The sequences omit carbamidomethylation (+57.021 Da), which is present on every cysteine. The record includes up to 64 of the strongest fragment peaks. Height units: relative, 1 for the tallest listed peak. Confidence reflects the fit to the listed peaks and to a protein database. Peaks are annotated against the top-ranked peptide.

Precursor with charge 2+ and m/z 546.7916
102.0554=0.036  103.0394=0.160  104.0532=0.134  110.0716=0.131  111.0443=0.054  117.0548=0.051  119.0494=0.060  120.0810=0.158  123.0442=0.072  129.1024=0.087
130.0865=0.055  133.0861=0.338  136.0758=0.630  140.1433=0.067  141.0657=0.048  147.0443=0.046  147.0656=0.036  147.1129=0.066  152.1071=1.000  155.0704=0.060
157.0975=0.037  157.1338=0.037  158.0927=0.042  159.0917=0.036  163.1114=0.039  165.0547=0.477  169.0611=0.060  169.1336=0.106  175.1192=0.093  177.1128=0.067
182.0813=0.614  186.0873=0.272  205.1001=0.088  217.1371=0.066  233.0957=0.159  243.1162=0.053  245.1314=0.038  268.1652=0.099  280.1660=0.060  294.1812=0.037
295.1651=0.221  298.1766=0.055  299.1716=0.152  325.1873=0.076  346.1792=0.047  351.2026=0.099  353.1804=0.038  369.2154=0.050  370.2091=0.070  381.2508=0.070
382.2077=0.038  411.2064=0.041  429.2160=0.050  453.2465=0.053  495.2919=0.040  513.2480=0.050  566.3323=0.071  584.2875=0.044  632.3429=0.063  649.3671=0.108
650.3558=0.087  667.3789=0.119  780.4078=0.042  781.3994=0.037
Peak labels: 182.0813 (y1), 295.1651 (y2), 186.0873 (b2), 299.1716 (b3), 370.2091 (b4), 566.3323 (b5), 667.3789 (b6), 169.0611 (b2-NH3), 353.1804 (b4-NH3), 649.3671 (b6-H2O), 650.3558 (b6-NH3), 325.1873 (b6-H2O 2+), 780.4078 (b7-H2O), 781.3994 (b7-NH3), 158.0927 (a2), 346.1792 (internal TML), 351.2026 (internal AK[Crotonyl]T-H2O), 369.2154 (internal AK[Crotonyl]T), 381.2508 (internal LAK[Crotonyl]), 411.2064 (internal K[Crotonyl]TM-H2O), 429.2160 (internal K[Crotonyl]TM), 495.2919 (internal NLAK[Crotonyl]), 104.0532 (M immonium), 136.0758 (Y immonium)
Peptide candidates:
1. ANLAK[Crotonyl]TMLY	highly likely
Molecular formula: C50H81N11O14S
Monoisotopic mass: 1091.5685 Da
Intensity explained: 42%
Backbone bonds with an ion: 7 of 8
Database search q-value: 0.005
Protein match: Formate acetyltransferase 1 (pflB, P09373)
Position in protein: 437-445
Species: Escherichia coli
Cleavage: one end was not made by the enzyme
Order not fixed by the main ion series: A1-N2

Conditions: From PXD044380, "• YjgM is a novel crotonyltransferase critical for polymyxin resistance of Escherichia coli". The material is from Escherichia coli. Sample conditions: material: whole-cell protein; genotype: wild type; extract: crotonyl-lysine peptide enrichment. The proteins underwent trypsin digestion. Peptides were fragmented with HCD and the spectra were recorded on Q Exactive.